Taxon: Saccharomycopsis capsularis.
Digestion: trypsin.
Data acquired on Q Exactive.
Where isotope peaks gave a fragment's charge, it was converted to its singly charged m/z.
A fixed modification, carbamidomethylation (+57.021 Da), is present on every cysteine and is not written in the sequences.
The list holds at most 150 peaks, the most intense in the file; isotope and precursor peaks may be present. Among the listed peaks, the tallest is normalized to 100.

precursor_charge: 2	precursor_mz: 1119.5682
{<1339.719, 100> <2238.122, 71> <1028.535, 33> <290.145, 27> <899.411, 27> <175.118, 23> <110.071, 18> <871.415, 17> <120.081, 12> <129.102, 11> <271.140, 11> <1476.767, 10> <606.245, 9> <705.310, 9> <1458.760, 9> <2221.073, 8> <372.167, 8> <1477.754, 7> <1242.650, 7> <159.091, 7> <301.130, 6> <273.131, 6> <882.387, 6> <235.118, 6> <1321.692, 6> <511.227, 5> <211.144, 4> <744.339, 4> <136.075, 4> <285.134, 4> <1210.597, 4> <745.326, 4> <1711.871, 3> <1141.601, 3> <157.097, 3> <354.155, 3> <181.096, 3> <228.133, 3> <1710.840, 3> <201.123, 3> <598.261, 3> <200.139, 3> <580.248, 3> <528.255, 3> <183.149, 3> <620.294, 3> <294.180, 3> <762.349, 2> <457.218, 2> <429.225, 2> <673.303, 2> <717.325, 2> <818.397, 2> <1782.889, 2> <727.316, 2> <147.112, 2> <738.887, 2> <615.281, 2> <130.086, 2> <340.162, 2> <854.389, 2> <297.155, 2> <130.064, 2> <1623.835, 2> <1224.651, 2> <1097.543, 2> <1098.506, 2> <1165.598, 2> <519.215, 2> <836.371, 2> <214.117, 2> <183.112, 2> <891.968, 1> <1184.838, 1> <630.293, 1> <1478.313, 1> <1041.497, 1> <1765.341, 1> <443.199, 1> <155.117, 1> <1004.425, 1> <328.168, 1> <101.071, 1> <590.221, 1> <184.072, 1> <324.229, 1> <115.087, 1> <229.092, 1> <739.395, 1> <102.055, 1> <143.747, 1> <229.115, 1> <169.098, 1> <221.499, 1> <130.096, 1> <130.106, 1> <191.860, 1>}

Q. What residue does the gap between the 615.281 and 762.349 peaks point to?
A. The gap equals 147.068 and corresponds to phenylalanine (F), which has a residue mass of 147.068.

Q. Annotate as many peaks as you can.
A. imm. H (110.07), imm. F (120.08), a2 (129.10), b2 (157.10), imm. W (159.09), y1 (175.12), LP-28 internal (183.15), LP internal (211.14), VN internal (214.12), HP internal (235.12), b3 (271.14), NW-28 internal (273.13), FH internal (285.13), y2 (290.15), NW internal (301.13), LPL internal (324.23), NWA internal (372.17), a4 (429.23), ASFH internal (443.20), b4 (457.22), b5-17 (511.23), y5 (519.22), b5 (528.26), b6-17 (598.26), y6 (606.25), b6 (615.28), y7 (705.31), y14(2+) (738.89), y14(2+) isotope (739.40), b7-18 (744.34), b7-17 (745.33), b7 (762.35), y8 (818.40), a8 (871.42), b8-17 (882.39), b8 (899.41), y10 (1028.54), y11 (1141.60), b11 (1210.60), y12-18 (1224.65), y12 (1242.65), y13-18 (1321.69), y13 (1339.72), y14-18 (1458.76), y14 (1476.77), y15 (1623.84), precursor (2238.12)

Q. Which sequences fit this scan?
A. GVNWASFHPTLPLIVSGGDDR - secure, 99%

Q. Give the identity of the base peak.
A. m/z 1339.719 is identified as y13, representing the last 13 residues (PTLPLIVSGGDDR), charge 1+.

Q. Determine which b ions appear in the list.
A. b2, b3, b4, b5, b6, b7, b8 and b11.